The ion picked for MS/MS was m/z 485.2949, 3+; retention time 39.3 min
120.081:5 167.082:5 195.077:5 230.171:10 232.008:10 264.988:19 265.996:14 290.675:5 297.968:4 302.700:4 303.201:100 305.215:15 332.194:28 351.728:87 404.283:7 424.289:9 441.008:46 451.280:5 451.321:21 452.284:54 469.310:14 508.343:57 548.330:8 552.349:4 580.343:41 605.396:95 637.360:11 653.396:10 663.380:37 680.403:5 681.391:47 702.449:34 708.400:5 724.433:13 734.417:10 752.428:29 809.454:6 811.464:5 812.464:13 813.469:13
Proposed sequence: [TMTpro]-FQTAPPGK[TMTpro]
Confidence in the match: 0.99
PTMs: a TMTpro tag on the N-terminus and a TMTpro tag on K8; Elemental formula: C55[13C]14H110N12[15N]4O17; Monoisotopic mass: 1452.8586 Da; Precursor error: +2.9 ppm; Matched intensity: 73%; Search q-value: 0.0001; Neutral mass: 1452.863 Da; Order taken from the database: none
Fragment assignments: 120.081 -> Imm-F | 303.201 -> y3++ | 305.215 -> intact tag | 351.728 -> y4++ | 424.289 -> a1+ | 451.321 -> y1+ | 452.284 -> b1+ | 508.343 -> y2+ | 552.349 -> a2+ | 580.343 -> b2+ | 605.396 -> y3+ | 653.396 -> a3+ | 663.380 -> b3-H2O+ | 681.391 -> b3+ | 702.449 -> y4+ | 724.433 -> a4+ | 734.417 -> b4-H2O+ | 752.428 -> b4+

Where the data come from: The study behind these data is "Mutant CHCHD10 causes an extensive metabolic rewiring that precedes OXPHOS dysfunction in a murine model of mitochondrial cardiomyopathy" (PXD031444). The analysed material came from Mus musculus. Experimental condition: material: heart. Protease for the digest: trypsin. MS2 spectra: HCD, acquired on Orbitrap Fusion Lumos.